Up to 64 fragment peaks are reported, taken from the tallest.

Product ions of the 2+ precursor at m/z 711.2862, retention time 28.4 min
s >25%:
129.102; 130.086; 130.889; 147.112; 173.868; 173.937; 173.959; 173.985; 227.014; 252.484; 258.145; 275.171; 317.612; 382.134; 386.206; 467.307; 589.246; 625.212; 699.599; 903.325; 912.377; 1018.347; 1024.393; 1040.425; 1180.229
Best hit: DEHQDFMDEQK (0.99)
Mods: none; Molecular formula: C58H84N16O24S; Calculated monoisotopic mass: 1420.5565 Da; Precursor mass error: +0.9 ppm; Intensity explained: 57%; Backbone bonds with an ion: 8 of 10; Source protein: Small ribosomal subunit protein mS33 (MRPS33, Q9Y291); Taxon: Homo sapiens; Order taken from the database: D1-E2, F6-M7
Fragment ions: {"y1-18": 129.10, "y1-17": 130.09, "y1": 147.11, "y2-17": 258.15, "y2": 275.17, "b3": 382.13, "y3-18": 386.21, "y9(2+)": 589.25, "b5": 625.21, "b7": 903.33, "y7": 912.38, "b8": 1018.35, "y8": 1040.43}

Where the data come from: Sample: Homo sapiens. Digestion was done with trypsin. The peptide ions were fragmented by HCD; the mass spectrometer was Orbitrap Exploris 480.